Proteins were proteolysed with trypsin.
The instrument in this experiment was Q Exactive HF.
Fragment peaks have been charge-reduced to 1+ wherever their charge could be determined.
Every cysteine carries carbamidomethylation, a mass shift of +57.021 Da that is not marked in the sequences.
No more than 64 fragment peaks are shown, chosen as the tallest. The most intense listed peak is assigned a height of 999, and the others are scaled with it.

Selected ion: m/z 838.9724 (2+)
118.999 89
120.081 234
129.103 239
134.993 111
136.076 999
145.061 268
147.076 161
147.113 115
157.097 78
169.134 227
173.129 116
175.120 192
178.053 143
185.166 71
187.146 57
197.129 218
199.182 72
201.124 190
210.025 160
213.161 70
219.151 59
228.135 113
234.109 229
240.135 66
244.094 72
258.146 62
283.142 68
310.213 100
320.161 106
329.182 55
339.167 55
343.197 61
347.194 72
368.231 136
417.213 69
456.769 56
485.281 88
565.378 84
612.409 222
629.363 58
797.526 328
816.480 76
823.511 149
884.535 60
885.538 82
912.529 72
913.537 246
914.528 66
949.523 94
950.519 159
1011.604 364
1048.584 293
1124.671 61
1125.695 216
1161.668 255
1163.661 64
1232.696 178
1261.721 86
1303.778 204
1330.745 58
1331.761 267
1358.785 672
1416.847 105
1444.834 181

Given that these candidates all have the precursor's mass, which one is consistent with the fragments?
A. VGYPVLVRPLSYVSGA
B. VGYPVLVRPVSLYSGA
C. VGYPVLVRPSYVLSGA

Choose C, VGYPVLVRPSYVLSGA.

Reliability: firm
Fragment ions: y2 147.076 | y3 234.109 | y4 347.194 | y9 949.523 | y10 1048.584 | y11 1161.668 | b2 157.097 | b3 320.161 | b4 417.213 | b6 629.363 | b8 884.535 | b12 1330.745 | y4-H2O 329.182 | a2 129.103 | int LSG-H2O 240.135 | int LSG 258.146 | int PVL 310.213 | int PVLVR 565.378 | Imm-Y 136.076